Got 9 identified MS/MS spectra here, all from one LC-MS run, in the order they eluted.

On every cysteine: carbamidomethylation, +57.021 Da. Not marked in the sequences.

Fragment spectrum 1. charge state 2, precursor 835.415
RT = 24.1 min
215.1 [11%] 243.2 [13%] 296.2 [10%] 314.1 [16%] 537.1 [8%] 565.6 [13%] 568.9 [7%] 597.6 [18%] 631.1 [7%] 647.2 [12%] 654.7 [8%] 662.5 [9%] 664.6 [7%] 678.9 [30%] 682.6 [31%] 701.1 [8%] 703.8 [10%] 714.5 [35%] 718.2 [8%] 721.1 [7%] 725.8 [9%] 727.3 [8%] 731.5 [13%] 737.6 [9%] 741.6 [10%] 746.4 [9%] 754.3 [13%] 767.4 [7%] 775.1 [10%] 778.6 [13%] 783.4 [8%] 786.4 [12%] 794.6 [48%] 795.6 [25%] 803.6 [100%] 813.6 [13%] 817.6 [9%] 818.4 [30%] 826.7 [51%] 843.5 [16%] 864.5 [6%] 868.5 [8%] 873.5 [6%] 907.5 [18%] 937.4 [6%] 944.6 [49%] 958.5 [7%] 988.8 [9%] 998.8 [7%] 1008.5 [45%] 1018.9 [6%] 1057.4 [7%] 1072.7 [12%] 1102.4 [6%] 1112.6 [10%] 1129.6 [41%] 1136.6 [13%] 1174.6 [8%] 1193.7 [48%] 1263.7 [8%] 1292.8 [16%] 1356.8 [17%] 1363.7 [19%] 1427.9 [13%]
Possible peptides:
- EIAYGKTENM[+15.9949]VTAAR [very strong, 99%]
Chemical formula: C70H116N20O25S; Calculated mass: 1668.8141 Da
Assigned peaks: {"907.5": "y8", "1008.5": "y9", "1136.6": "y10", "568.9": "y10 2+", "1193.7": "y11", "597.6": "y11 2+", "1356.8": "y12", "678.9": "y12 2+", "714.5": "y13 2+", "243.2": "b2", "314.1": "b3", "662.5": "b6", "296.2": "b3-H2O", "746.4": "b7-NH3", "215.1": "a2", "864.5": "a8", "826.7": "p-H2O 2+"}

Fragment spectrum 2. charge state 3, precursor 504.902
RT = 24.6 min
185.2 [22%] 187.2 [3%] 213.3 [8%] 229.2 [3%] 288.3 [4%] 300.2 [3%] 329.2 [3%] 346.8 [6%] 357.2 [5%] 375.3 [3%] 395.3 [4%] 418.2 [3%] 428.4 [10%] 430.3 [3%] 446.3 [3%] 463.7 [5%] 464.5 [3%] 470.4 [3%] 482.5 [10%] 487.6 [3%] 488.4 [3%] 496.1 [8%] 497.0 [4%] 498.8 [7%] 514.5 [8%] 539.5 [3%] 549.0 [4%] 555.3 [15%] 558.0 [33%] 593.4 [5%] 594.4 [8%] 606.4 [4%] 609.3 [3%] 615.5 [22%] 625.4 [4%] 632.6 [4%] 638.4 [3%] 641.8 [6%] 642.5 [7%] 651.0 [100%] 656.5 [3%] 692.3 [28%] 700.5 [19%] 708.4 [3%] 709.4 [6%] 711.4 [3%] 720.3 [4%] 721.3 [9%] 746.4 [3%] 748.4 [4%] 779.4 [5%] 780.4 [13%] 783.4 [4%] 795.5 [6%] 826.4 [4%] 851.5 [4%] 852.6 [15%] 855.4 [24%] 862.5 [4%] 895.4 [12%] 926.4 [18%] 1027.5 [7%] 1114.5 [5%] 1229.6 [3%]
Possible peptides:
- LVADSTAYHCYGR [very strong, 99%]
Chemical formula: C65H97N19O21S; Calculated mass: 1511.6827 Da
Assigned peaks: {"395.3": "y3", "555.3": "y4", "692.3": "y5", "855.4": "y6", "428.4": "y6 2+", "926.4": "y7", "463.7": "y7 2+", "1027.5": "y8", "514.5": "y8 2+", "1114.5": "y9", "558.0": "y9 2+", "1229.6": "y10", "615.5": "y10 2+", "651.0": "y11 2+", "700.5": "y12 2+", "213.3": "b2", "185.2": "a2"}

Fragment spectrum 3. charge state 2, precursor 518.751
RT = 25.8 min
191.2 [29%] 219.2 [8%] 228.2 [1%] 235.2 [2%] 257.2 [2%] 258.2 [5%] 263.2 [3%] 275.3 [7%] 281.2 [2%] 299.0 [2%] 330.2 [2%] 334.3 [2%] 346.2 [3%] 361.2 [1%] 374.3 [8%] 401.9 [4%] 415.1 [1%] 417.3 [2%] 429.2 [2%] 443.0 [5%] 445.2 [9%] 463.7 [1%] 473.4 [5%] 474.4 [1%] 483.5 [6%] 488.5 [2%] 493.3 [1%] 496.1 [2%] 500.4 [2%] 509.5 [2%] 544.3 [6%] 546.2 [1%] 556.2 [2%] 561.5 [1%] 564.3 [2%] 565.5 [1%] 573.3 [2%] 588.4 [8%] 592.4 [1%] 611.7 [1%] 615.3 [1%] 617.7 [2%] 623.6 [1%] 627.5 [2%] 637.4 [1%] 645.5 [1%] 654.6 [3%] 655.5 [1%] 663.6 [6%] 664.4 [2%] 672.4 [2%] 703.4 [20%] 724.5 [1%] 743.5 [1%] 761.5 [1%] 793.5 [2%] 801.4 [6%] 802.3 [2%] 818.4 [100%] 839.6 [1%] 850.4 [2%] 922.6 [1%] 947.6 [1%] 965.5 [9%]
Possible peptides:
- AFDDDVVQK [very strong, 99%]
Chemical formula: C45H69N11O17; Calculated mass: 1035.4873 Da
Assigned peaks: {"275.3": "y2", "374.3": "y3", "473.4": "y4", "588.4": "y5", "703.4": "y6", "818.4": "y7", "965.5": "y8", "483.5": "y8 2+", "219.2": "b2", "334.3": "b3", "564.3": "b5", "257.2": "y2-H2O", "258.2": "y2-NH3", "801.4": "y7-NH3", "191.2": "a2", "474.4": "y4 isotope", "802.3": "y7-NH3 isotope"}

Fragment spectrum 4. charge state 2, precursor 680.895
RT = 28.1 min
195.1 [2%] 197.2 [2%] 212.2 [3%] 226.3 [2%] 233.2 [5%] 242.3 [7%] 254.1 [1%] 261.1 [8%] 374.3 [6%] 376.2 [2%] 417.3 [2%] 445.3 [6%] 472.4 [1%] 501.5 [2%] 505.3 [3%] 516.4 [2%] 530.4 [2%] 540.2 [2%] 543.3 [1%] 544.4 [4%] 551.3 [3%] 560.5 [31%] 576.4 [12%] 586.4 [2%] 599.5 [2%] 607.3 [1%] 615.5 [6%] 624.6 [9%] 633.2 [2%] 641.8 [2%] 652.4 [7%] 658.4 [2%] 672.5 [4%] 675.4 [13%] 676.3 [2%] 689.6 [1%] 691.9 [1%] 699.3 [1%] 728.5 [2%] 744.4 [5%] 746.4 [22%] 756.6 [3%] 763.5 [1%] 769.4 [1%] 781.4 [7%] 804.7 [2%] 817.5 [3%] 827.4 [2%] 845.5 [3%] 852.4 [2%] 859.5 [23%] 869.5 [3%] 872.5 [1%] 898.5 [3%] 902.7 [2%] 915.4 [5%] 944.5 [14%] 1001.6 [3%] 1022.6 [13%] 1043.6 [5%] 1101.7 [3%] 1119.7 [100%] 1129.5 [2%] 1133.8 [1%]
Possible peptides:
- IKPYIAVAETAGK [very strong, 99%]
Chemical formula: C63H105N15O18; Calculated mass: 1359.7762 Da
Assigned peaks: {"376.2": "y4", "505.3": "y5", "576.4": "y6", "675.4": "y7", "746.4": "y8", "859.5": "y9", "1022.6": "y10", "1119.7": "y11", "560.5": "y11 2+", "624.6": "y12 2+", "242.3": "b2", "615.5": "b5", "1101.7": "y11-H2O", "676.3": "y7 isotope"}

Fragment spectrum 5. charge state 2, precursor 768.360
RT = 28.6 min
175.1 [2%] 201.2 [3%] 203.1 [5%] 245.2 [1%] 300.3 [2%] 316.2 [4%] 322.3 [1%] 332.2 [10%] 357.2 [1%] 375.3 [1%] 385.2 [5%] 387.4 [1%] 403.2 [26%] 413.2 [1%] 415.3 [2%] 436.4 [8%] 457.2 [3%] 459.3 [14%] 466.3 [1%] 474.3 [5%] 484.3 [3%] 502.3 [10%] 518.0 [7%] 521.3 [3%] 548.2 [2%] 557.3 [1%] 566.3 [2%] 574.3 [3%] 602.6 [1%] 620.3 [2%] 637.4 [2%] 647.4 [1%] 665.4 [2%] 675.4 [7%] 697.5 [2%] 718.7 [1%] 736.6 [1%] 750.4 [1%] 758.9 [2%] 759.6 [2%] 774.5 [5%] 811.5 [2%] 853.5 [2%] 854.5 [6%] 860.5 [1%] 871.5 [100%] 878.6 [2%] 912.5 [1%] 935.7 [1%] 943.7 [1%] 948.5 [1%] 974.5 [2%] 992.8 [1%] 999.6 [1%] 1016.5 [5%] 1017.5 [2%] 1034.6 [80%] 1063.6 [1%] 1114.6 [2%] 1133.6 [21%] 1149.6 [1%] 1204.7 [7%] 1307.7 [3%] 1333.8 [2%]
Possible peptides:
- SDEAVYPVTDHFR [very strong, 99%]
Chemical formula: C68H98N18O23; Calculated mass: 1534.7052 Da
Assigned peaks: {"459.3": "y3", "574.3": "y4", "675.4": "y5", "774.5": "y6", "871.5": "y7", "436.4": "y7 2+", "1034.6": "y8", "518.0": "y8 2+", "1133.6": "y9", "1204.7": "y10", "203.1": "b2", "332.2": "b3", "403.2": "b4", "502.3": "b5", "665.4": "b6", "853.5": "y7-H2O", "854.5": "y7-NH3", "1016.5": "y8-H2O", "385.2": "b4-H2O", "484.3": "b5-H2O", "474.3": "a5"}

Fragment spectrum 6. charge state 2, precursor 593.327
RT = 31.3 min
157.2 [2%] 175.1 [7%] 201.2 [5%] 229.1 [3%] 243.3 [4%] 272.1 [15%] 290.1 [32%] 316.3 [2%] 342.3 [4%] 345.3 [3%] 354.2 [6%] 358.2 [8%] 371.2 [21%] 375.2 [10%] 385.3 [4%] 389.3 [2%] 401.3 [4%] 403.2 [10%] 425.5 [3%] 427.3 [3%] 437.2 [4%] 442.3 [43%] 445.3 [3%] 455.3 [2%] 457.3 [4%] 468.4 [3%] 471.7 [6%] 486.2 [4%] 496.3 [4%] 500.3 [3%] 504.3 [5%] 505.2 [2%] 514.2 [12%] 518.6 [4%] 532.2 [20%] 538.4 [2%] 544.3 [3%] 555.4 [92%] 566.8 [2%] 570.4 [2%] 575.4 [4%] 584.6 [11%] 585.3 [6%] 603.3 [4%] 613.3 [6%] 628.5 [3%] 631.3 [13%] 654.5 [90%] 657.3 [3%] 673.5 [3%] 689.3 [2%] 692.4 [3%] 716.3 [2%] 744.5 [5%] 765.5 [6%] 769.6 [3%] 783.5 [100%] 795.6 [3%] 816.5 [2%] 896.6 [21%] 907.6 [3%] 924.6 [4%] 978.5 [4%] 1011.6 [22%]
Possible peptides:
- SSDLEVIAPVR [very strong, 99%]
Chemical formula: C51H88N14O18; Calculated mass: 1184.6401 Da
Assigned peaks: {"371.2": "y3", "442.3": "y4", "555.4": "y5", "654.5": "y6", "783.5": "y7", "896.6": "y8", "1011.6": "y9", "290.1": "b3", "403.2": "b4", "532.2": "b5", "631.3": "b6", "744.5": "b7", "354.2": "y3-NH3", "538.4": "y5-NH3", "765.5": "y7-H2O", "272.1": "b3-H2O", "385.3": "b4-H2O", "514.2": "b5-H2O", "613.3": "b6-H2O", "375.2": "a4", "504.3": "a5", "603.3": "a6", "584.6": "p-H2O 2+"}

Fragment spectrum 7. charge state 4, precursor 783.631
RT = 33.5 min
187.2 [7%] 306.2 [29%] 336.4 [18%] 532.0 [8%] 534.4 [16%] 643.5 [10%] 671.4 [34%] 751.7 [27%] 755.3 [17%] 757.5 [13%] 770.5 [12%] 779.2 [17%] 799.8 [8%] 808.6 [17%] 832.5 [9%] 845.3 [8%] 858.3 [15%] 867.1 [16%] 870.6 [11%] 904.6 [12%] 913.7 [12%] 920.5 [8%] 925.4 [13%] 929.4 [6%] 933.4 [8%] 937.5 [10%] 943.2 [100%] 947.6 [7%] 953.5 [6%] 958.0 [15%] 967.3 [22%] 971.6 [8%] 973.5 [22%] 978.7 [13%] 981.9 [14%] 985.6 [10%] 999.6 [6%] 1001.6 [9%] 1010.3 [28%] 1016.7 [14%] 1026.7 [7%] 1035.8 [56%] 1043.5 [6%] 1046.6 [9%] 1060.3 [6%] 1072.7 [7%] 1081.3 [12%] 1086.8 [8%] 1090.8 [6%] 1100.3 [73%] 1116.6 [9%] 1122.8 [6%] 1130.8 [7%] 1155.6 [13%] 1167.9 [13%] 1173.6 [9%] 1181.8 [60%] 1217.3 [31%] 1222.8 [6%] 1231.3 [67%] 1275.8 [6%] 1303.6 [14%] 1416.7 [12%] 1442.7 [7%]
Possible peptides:
- DVVSRAELTEVNEGRGIEDEYVHLDMR [very strong, 99%]
Chemical formula: C131H211N39O48S; Calculated mass: 3130.4989 Da
Assigned peaks: {"306.2": "y2", "534.4": "y4", "671.4": "y5", "336.4": "y5 2+", "770.5": "y6", "933.4": "y7", "532.0": "y8 2+", "845.3": "y14 2+", "967.3": "y16 2+", "1016.7": "y17 2+", "1081.3": "y18 2+", "973.5": "y25 3+", "757.5": "b7", "870.6": "b8", "971.6": "b9", "1442.7": "b13", "913.7": "b17 2+", "1035.8": "b19 2+", "1100.3": "b20 2+", "1181.8": "b21 2+", "1231.3": "b22 2+", "867.1": "b23 3+", "943.2": "b25 3+", "958.0": "y16-H2O 2+", "953.5": "b9-H2O", "1026.7": "b19-H2O 2+", "187.2": "a2", "904.6": "b17-H2O 2+ or b24 3+", "779.2": "p-H2O 4+"}

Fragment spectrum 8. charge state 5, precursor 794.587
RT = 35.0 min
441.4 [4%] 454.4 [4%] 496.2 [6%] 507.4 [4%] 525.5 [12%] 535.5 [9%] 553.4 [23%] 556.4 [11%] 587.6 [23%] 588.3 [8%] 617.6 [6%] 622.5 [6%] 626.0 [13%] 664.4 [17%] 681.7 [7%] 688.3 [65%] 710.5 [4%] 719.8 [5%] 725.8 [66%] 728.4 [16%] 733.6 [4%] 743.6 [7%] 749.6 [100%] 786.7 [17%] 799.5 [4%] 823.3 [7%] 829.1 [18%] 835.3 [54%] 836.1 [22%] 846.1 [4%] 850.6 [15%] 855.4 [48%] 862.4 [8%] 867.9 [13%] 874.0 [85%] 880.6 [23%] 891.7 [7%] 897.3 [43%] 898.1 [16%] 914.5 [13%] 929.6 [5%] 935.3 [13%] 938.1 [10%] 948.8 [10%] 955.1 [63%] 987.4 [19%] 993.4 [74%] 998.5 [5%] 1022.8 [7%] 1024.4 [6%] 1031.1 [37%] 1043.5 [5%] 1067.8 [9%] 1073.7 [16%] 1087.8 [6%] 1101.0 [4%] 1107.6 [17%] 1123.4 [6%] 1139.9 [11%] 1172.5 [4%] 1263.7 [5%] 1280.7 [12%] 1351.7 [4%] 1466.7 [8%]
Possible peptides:
- VGEGPLPTELDGDADEEALADDIREKGGEFGTVTGRPR [very strong, 99%]
Chemical formula: C167H266N48O64; Calculated mass: 3967.9035 Da
Assigned peaks: {"786.7": "y7", "496.2": "y9 2+", "617.6": "y12 2+", "681.7": "y13 2+", "938.1": "y17 2+", "1031.1": "y19 2+", "1087.8": "y20 2+", "725.8": "y20 3+", "1123.4": "y21 2+", "835.3": "y23 3+", "897.3": "y25 3+", "1073.7": "y30 3+", "1107.6": "y31 3+", "1139.9": "y32 3+", "553.4": "b6", "880.6": "b9", "1280.7": "b13", "1351.7": "b14", "1466.7": "b15", "955.1": "b19 2+", "535.5": "b6-H2O", "733.6": "b8-H2O", "862.4": "b9-H2O", "525.5": "a6", "622.5": "a7"}

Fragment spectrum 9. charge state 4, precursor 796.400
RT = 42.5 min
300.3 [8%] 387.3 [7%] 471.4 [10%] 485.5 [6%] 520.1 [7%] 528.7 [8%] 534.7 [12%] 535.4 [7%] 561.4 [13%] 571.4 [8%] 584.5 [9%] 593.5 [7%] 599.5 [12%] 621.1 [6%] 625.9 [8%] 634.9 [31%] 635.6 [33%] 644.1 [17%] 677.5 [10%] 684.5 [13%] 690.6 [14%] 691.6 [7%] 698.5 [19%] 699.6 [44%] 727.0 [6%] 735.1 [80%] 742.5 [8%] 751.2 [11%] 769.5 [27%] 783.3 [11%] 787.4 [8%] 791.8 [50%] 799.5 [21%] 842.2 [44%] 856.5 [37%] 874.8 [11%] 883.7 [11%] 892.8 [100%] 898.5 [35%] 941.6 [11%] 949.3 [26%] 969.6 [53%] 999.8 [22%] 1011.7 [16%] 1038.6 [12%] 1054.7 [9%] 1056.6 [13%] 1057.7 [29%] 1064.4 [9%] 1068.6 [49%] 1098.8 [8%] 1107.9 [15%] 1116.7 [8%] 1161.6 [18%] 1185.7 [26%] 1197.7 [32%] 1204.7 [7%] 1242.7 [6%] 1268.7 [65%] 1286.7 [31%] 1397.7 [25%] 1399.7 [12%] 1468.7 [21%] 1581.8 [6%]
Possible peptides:
- LDRDALDGLSETITTLAEAEGLEAHAESVR [very strong, 99%]
Chemical formula: C133H220N38O52; Calculated mass: 3181.5739 Da
Assigned peaks: {"561.4": "y5", "698.5": "y6", "769.5": "y7", "898.5": "y8", "1011.7": "y9", "1068.6": "y10", "1197.7": "y11", "599.5": "y11 2+", "1268.7": "y12", "634.9": "y12 2+", "1397.7": "y13", "699.6": "y13 2+", "1468.7": "y14", "735.1": "y14 2+", "1581.8": "y15", "791.8": "y15 2+", "842.2": "y16 2+", "892.8": "y17 2+", "999.8": "y19 2+", "1064.4": "y20 2+", "1107.9": "y21 2+", "571.4": "b5", "684.5": "b6", "799.5": "b7", "856.5": "b8", "969.6": "b9", "485.5": "b9 2+", "1056.6": "b10", "1185.7": "b11", "593.5": "b11 2+", "1286.7": "b12", "644.1": "b12 2+", "751.2": "b14 2+", "883.7": "y17-H2O 2+", "1098.8": "y21-H2O 2+", "1038.6": "b10-H2O", "941.6": "a9 or b27 3+", "949.3": "y18 2+ or b18-H2O 2+", "1399.7": "b13 or y27 2+"}

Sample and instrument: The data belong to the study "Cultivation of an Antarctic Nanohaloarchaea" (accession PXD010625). The study cultivates the Antarctic nanohaloarchaeon Candidatus Nanohaloarchaeum antarcticus and shows it depends on the haloarchaeal host Halorubrum lacusprofundi. Proteomics of an enrichment co-culture rich in the nanohaloarchaeon assessed its metabolic pathways and the very large SPEARE protein. Protein from one culture was separated by gel electrophoresis into molecular-weight slices, and each slice was analysed. Digestion enzyme: trypsin. Mass spectrometer used: Orbitrap Fusion Lumos. Fragment tolerance: 0.5 m/z.